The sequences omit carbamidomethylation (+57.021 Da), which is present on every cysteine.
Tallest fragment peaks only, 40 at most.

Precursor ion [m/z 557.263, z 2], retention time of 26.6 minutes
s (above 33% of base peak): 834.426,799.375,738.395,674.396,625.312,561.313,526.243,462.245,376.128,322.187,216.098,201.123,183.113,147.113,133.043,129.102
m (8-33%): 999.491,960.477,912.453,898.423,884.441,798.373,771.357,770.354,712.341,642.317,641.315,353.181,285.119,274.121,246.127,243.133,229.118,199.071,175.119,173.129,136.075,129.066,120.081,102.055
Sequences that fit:
#1 TNCLVFM[Oxidation]GR [very high, 99%]
Mods: oxidation on M7 | Calculated monoisotopic mass: 1112.5107 Da | Order taken from the database: T1-N2, F6-G8
Ion assignments: y1 +R at 175.119, y4 +FM[Oxidation]G at 526.243, y5 +V at 625.312, y6 +L at 738.395, y7 +C at 898.423, b2 +TN at 216.098, b3 +C at 376.128, y4-CH4SO at 462.245, y5-CH4SO at 561.313, y6-CH4SO at 674.396, y7-CH4SO at 834.426, b2-NH3 at 199.071, Imm-F at 120.081, Imm-C(cam) at 133.043

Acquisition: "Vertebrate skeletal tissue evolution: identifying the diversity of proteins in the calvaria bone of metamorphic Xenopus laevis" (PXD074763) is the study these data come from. This sample is of Xenopus laevis origin. Enzyme: trypsin. Setup: Q Exactive HF-X, HCD.